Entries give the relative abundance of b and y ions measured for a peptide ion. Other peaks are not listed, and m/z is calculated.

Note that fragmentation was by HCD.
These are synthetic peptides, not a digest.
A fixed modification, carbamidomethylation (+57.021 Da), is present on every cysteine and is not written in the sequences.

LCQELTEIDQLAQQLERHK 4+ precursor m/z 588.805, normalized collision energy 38
147.113 699 y1
228.138 130 y5 3+
274.122 460 b2
284.172 150 y2
285.161 150 y4 2+
402.181 310 b3
440.273 420 y3
505.281 360 y8 2+
531.223 999 b4
561.823 589 y9 2+
569.315 330 y4
625.852 340 y10 2+
644.307 130 b5
682.399 380 y5
683.365 919 y11 2+
739.907 460 y12 2+
804.429 360 y13 2+
810.458 619 y6
854.952 310 y14 2+
938.517 509 y7
1009.554 869 y8
1122.638 330 y9

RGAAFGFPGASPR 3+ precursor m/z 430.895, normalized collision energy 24
272.172 10 y2
280.651 20 b6 2+
292.661 999 y6 2+
356.204 30 b4
359.204 30 y3
366.195 10 y7 2+
430.241 70 y4
487.262 340 y5
503.272 30 b5
560.294 609 b6
584.315 619 y6
707.362 460 b7

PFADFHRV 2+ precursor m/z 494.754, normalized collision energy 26
118.086 70 y1
245.128 330 b2
274.187 60 y2
316.166 100 b3
372.693 70 y6 2+
411.246 70 y3
431.193 70 b4
436.214 70 b7 2+
446.227 190 y7 2+
558.315 220 y4
673.342 240 y5
744.379 999 y6
891.447 539 y7